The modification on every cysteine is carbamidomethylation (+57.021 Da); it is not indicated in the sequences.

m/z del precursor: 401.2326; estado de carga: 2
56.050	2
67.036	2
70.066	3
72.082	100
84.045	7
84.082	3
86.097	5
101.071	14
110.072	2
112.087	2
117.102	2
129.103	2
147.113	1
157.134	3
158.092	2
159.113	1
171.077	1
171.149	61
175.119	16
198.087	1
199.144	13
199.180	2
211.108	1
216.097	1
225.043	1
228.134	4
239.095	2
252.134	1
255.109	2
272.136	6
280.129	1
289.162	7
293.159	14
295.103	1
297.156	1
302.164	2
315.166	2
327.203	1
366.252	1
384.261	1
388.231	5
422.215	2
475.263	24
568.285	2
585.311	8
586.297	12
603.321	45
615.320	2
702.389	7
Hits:
1) VVQSVNR: high, 99%
Molecular formula: C33H60N12O11; Error: +0.2 ppm; Bonds covered: 6 of 6; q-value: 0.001; Precursor neutral mass: 800.451 Da; Residues whose order the peaks leave open: none
Marked peaks:
72.082	imm. V
84.045	imm. Q-NH3
101.071	imm. Q
112.087	imm. R-NH3
158.092	y1-NH3
171.149	a2
175.119	y1
198.087	int(QS-H2O)
199.144	b2
216.097	int(QS)
228.134	int(VQ)
272.136	y2-NH3
289.162	y2
293.159	y5-H2O++
297.156	int(VQS-H2O)
302.164	y5++
315.166	int(VQS)
327.203	b3
388.231	y3
475.263	y4
585.311	y5-H2O
586.297	y5-NH3
603.321	y5
702.389	y6

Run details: The proteins were cleaved with trypsin. The method of fragmentation was HCD.